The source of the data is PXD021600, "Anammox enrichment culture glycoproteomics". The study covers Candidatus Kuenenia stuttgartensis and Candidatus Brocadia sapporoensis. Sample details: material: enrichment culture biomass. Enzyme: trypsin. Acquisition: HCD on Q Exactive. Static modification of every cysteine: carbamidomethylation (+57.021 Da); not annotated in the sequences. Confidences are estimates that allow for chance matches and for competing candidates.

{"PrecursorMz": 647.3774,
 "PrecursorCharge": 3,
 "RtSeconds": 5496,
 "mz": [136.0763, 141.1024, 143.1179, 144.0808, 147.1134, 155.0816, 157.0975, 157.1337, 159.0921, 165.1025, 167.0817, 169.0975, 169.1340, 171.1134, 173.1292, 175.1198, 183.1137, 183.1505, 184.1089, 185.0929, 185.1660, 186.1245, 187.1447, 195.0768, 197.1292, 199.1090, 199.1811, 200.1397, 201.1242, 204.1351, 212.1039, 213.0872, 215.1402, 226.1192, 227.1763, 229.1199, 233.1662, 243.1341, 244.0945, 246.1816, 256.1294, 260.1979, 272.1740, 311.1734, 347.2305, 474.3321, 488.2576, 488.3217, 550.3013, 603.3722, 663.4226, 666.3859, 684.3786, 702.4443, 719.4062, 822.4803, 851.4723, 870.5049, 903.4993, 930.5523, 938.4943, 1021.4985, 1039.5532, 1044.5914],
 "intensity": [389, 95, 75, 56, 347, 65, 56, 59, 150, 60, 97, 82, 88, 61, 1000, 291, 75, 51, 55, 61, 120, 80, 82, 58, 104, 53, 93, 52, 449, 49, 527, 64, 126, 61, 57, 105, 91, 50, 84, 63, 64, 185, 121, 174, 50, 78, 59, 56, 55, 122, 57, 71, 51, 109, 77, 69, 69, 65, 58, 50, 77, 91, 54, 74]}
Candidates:
1) SLPNVGSLKNEVVETIIK - 0.99
Precursor error: +5.9 ppm
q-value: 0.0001
Taxon: Kuenenia stuttgartiensis
Observed mass: 1939.110 Da
Order taken from the database: S1-L2, P3-K9, E11-V12
Assignments:
147.11,y(1)
173.13,a(2)
183.11,b(2)-H2O
187.14,y(3)²⁺
201.12,b(2)
260.20,y(2)
311.17,internal PNV
474.33,y(4)
550.30,b(6)-H2O
603.37,y(5)
702.44,y(6)
870.50,y(16)²⁺
930.55,y(8)
1044.59,y(9)